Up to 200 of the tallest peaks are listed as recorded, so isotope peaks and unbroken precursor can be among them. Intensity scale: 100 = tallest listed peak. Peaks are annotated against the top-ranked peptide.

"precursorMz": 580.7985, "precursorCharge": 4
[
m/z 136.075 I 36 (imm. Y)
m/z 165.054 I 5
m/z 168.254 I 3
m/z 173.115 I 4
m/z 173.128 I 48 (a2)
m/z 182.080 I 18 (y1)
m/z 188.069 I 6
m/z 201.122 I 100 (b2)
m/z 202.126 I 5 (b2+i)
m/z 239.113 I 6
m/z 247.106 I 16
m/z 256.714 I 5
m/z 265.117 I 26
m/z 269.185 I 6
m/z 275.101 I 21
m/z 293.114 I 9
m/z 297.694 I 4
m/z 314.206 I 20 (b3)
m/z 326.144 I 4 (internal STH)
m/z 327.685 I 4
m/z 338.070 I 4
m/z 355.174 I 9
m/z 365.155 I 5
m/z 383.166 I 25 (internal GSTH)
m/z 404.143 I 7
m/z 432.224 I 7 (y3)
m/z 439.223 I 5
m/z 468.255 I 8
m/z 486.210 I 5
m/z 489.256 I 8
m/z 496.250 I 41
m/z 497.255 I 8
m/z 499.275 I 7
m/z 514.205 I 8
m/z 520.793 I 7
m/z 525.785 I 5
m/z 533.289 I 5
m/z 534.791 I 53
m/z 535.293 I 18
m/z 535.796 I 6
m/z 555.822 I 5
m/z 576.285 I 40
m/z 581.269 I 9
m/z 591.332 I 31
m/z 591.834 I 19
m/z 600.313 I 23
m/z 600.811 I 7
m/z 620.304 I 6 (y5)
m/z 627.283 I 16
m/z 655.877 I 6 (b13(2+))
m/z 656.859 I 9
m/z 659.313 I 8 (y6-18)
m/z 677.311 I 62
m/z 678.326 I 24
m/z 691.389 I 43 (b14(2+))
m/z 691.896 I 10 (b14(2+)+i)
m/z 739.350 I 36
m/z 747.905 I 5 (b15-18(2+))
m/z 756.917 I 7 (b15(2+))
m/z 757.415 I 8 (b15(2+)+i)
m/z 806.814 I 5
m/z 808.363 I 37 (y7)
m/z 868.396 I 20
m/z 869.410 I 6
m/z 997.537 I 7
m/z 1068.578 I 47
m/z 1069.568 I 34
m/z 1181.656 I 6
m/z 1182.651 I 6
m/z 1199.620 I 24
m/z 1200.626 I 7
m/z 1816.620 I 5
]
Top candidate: TVLPEKRTATVGGAMMGSTHIY
Conf.: good, 90%
PTMs: none
Calculated mass: 2319.1715 Da
Precursor error: -2.9 ppm
Matched intensity: 34%
Precursor neutral mass: 2319.165 Da

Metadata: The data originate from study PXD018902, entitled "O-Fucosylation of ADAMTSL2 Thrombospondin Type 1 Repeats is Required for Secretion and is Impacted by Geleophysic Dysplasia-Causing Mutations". Material from Mus musculus was analysed. Conditions of this sample: strain: HEK293T (expression host); material: purified recombinant ADAMTSL2-Myc-6xHis protein. Protease for the digest: chymotrypsin. The peptide ions were fragmented by HCD; the mass spectrometer was Q Exactive.